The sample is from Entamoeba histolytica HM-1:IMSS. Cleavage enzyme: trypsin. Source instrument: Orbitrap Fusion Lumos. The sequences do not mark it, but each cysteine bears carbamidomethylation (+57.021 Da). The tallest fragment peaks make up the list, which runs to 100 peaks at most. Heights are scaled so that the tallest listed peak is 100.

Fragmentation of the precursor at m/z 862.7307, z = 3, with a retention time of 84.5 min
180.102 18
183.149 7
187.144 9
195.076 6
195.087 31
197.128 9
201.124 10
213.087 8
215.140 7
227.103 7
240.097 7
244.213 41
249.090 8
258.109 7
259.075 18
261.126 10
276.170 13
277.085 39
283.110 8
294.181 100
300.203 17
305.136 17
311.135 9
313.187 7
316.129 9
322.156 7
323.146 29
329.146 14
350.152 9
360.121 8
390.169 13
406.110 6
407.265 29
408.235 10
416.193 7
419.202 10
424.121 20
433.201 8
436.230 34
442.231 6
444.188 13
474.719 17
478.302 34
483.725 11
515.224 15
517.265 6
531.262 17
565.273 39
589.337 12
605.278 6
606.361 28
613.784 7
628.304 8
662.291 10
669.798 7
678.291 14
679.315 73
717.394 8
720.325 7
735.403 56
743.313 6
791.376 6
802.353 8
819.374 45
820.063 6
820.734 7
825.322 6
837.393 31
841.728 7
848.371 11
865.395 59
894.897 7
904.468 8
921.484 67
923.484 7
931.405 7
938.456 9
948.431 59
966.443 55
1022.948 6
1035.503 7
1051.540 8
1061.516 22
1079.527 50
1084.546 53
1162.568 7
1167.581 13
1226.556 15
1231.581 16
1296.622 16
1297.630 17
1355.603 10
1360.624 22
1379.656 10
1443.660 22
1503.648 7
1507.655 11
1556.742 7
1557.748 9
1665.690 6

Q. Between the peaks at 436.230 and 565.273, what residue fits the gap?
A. The two peaks differ by 129.043; this matches glutamate (E), residue mass 129.043.

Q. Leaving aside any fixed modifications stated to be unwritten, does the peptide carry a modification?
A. Yes - oxidation on M10 and oxidation on M12.

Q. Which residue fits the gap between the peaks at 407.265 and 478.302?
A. For a gap of 71.037, the match is alanine (A), with residue mass 71.037.

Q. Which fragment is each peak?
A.
  294.181 y2
  679.315 b6
  921.484 y7
  948.431 b8-H2O
  865.395 b7
  735.403 y6
  966.443 b8
  1084.546 y8
  1079.527 b9
  277.085 internal M[Oxidation]E
  565.273 b5
  436.230 b4
  478.302 y4
  195.087 b2
  407.265 y3
  323.146 b3
  606.361 y5
  1360.624 y10
  1443.660 y11-CH4SO
  1061.516 b9-H2O
  424.121 internal M[Oxidation]EM[Oxidation]
  259.075 internal M[Oxidation]E-H2O
  531.262 b9-H2O²⁺
  474.719 b8-H2O²⁺
  305.136 b3-H2O
  1297.630 y10-CH4SO+i
  1231.581 y9
  1296.622 y10-CH4SO
  1226.556 b10
  515.224 internal WEQA
  329.146 internal EQA
  444.188 internal WEQ
  1167.581 y9-CH4SO
  390.169 internal LM[Oxidation]E
  276.170 y2-H2O
  589.337 y5-NH3
  848.371 b7-NH3
  483.725 b8²⁺
  1507.655 y11
  1355.603 b11
  261.126 internal LM[Oxidation]
  419.202 b4-NH3
  662.291 b6-NH3
  408.235 a4
  1557.748 y12-CH4SO+i
  187.144 internal TL-CO
  316.129 internal WE
  311.135 internal EQA-H2O
  350.152 internal YW
  197.128 internal TL-H2O
  249.090 internal M[Oxidation]E-CO
  717.394 y6-H2O
  433.201 b7²⁺
  1162.568 b10-CH4SO
  240.097 internal EQ-H2O
  669.798 b11-NH3²⁺
  215.140 internal TL
  313.187 internal QAI
  258.109 internal EQ
  1556.742 y12-CH4SO
  322.156 internal YW-CO
  613.784 b10²⁺
  1665.690 b13
  605.278 b10-NH3²⁺
  743.313 b12-NH3²⁺
  406.110 internal M[Oxidation]EM[Oxidation]-H2O
  442.231 internal EQAI

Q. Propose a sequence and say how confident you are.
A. HGQIENWTLM[Oxidation]EM[Oxidation]YWEQAIFK
How sure: 0.99

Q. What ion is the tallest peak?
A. Peak at m/z 294.181, assigned y2: the last 2 residues (FK), charge 1+.